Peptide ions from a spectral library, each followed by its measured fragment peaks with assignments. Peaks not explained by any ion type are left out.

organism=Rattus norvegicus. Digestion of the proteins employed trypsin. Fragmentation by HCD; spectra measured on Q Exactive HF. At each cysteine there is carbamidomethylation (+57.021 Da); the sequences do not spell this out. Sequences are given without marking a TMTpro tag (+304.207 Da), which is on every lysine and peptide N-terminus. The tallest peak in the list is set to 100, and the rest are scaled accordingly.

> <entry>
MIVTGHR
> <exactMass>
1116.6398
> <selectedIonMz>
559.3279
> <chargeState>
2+
157.108;5.2 "y1-H2O"
158.093;20.0 "y1-NH3"
175.119;100.0 "y1"
278.125;5.1 "int TGH-H2O"
295.151;15.3 "y2-NH3"
296.135;8.9 "int TGH"
305.214;28.8 "intact tag"
312.178;5.1 "y2"
352.173;7.8 "y3-NH3"
369.199;4.0 "y3"
408.260;5.4 "a1"
436.255;21.9 "b1"
453.221;10.0 "y4-NH3"
470.247;4.1 "y4"
549.340;15.1 "b2"
552.289;4.8 "y5-NH3"
648.408;7.3 "b3"
682.398;5.2 "y6"
806.476;3.8 "b5"
How sure: 99%

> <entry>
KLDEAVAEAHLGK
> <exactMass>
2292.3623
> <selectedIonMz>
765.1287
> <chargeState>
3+
181.109;5.0 "int AH-CO"
209.103;12.6 "int AH"
223.156;13.0 "int HL-CO"
251.150;11.6 "int HL"
305.214;27.7 "intact tag"
322.187;5.2 "int AHL"
338.146;5.5 "int EAH"
369.262;5.7 "b1++"
379.746;8.5 "y4++"
409.184;4.0 "int AEAH"
425.804;3.3 "b2++"
451.320;21.0 "y1"
483.318;23.5 "b3++"
508.342;100.0 "y2"
547.839;24.6 "b4++"
583.358;46.1 "b5++"
621.426;54.0 "y3"
632.892;34.8 "b6++"
668.411;27.5 "b7++"
732.932;45.3 "b8++"
737.518;10.4 "b1"
758.485;23.6 "y4"
768.450;25.9 "b9++"
829.522;10.5 "y5"
836.980;4.6 "b10++"
850.601;3.8 "b2"
958.565;5.1 "y6"
965.628;10.3 "b3"
1029.604;5.7 "y7"
1094.671;7.0 "b4"
1165.708;9.9 "b5"
1264.777;7.2 "b6"
1335.816;4.5 "b7"
1464.856;8.0 "b8"
1535.892;5.8 "b9"
How sure: 99%

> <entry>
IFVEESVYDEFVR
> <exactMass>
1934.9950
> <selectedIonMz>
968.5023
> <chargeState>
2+
120.081;34.9 "imm(F)"
136.076;38.3 "imm(Y)"
158.093;11.9 "y1-NH3"
175.119;65.7 "y1"
257.161;13.2 "y2-NH3"
274.188;7.3 "y2"
305.214;78.2 "intact tag"
376.187;5.7 "int FVE"
390.303;56.8 "a1"
392.145;5.7 "int DEF"
404.229;7.6 "y3-NH3"
408.140;7.8 "int YDE"
418.298;73.2 "b1"
421.256;30.9 "y3"
532.288;7.7 "y4-H2O"
537.372;7.1 "a2"
550.299;100.0 "y4"
565.367;34.3 "b2"
664.436;18.4 "b3"
665.326;7.5 "y5"
793.478;15.7 "b4"
922.521;9.5 "b5"
991.534;10.4 "b6-H2O"
1009.552;8.4 "b6"
1014.490;19.3 "y8"
1090.610;6.4 "b7-H2O"
1143.532;12.5 "y9"
How sure: 99%

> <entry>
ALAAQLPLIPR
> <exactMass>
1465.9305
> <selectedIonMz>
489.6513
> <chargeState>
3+
143.082;4.2 "int AA"
157.109;1.4 "y1-H2O"
158.093;5.4 "y1-NH3"
175.119;22.7 "y1"
183.149;35.2 "int LP-CO"
185.129;1.3 "int LA"
200.103;8.6 "int AQ"
211.144;45.6 "int LP"
214.155;2.4 "int QL-CO"
242.150;1.4 "int QL"
254.161;2.1 "y2-H2O"
255.145;36.8 "y2-NH3"
272.172;30.3 "y2"
298.200;11.0 "y5++"
305.214;10.6 "intact tag"
324.228;7.8 "int LPL"
348.257;8.9 "a1"
368.229;3.9 "y3-NH3"
376.251;45.1 "b1"
385.256;15.8 "y3"
421.281;1.5 "int PLIP"
452.285;1.1 "int QLPL"
461.341;7.3 "a2"
498.340;23.5 "y4"
532.378;6.8 "a3"
560.373;100.0 "b3"
578.367;2.7 "y5-NH3"
595.393;79.3 "y5"
603.415;2.9 "a4"
631.410;37.1 "b4"
708.477;7.6 "y6"
731.474;4.0 "a5"
759.469;14.5 "b5"
819.509;1.2 "y7-NH3"
836.535;1.4 "y7"
How sure: 99%

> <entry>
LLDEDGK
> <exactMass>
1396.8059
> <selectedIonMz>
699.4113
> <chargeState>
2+
305.215;100.0 "intact tag"
390.304;49.2 "a1"
418.299;92.5 "b1"
451.320;46.8 "y1"
508.342;74.8 "y2"
531.383;23.6 "b2"
623.369;13.8 "y3"
646.411;45.9 "b3"
734.402;5.6 "y4-H2O"
747.458;5.4 "a4"
752.412;23.3 "y4"
775.454;10.1 "b4"
867.439;13.1 "y5"
890.480;26.1 "b5"
947.501;6.4 "b6"
980.522;13.2 "y6"
How sure: 99%

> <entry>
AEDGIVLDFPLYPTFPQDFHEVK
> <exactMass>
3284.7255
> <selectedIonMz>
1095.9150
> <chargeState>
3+
120.081;50.7 "imm(F)"
136.076;28.5 "imm(Y)"
171.113;5.2 "int GI"
181.097;12.9 "int PT-H2O"
183.149;28.2 "int PL-CO"
185.165;5.2 "int IV-CO"
199.108;8.4 "int PT"
201.124;4.1 "int LD-CO"
211.144;24.3 "int PL"
213.160;6.4 "int IV"
217.134;4.6 "int FP-CO"
226.118;8.0 "int PQ"
229.119;7.1 "int LD"
233.128;3.8 "int YP-CO"
244.093;4.3 "int QD"
245.128;4.2 "int FP"
261.124;3.6 "int YP"
267.109;4.7 "int HE"
285.134;6.2 "int FH"
305.214;24.4 "intact tag"
328.186;23.4 "int VLD"
341.145;14.4 "int PQD"
348.256;4.5 "a1"
360.156;3.7 "int DFP"
374.207;6.0 "int PLY"
376.251;15.8 "b1"
414.177;4.1 "int FHE"
451.320;53.0 "y1"
488.213;5.6 "int FPQD"
505.294;11.0 "b2"
550.388;23.1 "y2"
620.321;28.9 "b3"
625.272;3.9 "int PQDFH"
652.352;17.9 "y8++"
661.420;4.5 "y3-H2O"
677.343;48.6 "b4"
679.432;17.1 "y3"
725.888;4.0 "y9++"
754.316;13.3 "int PQDFHE"
762.432;19.5 "a5"
772.415;3.5 "b5-H2O"
790.426;100.0 "b5"
816.490;18.2 "y4"
824.935;4.6 "y11++"
889.495;37.5 "b6"
963.559;10.7 "y5"
1002.578;11.5 "b7"
1078.589;3.4 "y6"
1117.605;39.2 "b8"
1236.680;3.4 "a9"
1264.674;13.3 "b9"
1303.697;9.5 "y8"
How sure: 99%